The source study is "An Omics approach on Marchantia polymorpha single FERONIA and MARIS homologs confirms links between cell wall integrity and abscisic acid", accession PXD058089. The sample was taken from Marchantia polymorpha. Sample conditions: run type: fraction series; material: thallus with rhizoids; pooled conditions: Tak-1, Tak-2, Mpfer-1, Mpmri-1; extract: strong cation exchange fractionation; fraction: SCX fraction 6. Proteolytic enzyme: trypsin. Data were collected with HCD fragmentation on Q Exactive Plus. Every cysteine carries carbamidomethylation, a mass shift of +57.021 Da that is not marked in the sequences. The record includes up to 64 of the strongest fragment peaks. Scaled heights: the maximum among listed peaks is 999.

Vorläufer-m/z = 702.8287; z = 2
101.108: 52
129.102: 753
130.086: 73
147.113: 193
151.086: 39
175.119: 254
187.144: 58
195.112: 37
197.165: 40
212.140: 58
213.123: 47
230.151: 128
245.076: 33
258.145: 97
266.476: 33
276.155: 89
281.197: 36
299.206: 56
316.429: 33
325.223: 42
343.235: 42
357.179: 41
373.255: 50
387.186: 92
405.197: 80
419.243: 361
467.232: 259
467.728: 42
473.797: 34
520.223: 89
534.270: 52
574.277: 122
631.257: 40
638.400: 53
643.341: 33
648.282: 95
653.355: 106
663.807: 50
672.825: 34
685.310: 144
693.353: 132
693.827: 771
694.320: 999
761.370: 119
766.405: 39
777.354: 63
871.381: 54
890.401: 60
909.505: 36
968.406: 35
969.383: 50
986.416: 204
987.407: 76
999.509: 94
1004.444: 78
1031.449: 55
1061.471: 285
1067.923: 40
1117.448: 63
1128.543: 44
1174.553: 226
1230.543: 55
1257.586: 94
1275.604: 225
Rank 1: QEVDRNEDMIR
Chance of being right: 0.99
Theoretical neutral mass: 1403.6463 Da
Bond coverage: 8 of 10
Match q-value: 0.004
Observed mass: 1403.643 Da
Residues whose order the peaks leave open: Q1-E2, N6-E7
Explained peaks:
p-NH3^2 694.320
p-H2O^2 693.827
y3 419.243
y7^2 467.232
y1 175.119
b8 986.416
y9^2 574.277
y6 777.354
b9 1117.448
y8-NH3 1031.449
b10 1230.543
b7 871.381
y4 534.270
b8-NH3 969.383
b3 357.179
b8-H2O 968.406
int. ED 245.076
Probable co-eluting peptide: KTIGNEIQDEEK, charge 2, m/z 702.35; its peaks: y1 147.113, b2 230.151, y2 276.155, b3 343.235, y3 405.197, y4 520.223, b6 643.341, y5 648.282, y6 761.370, b9 999.509, y9 1061.471, y10 1174.553, b11 1257.586, y11 1275.604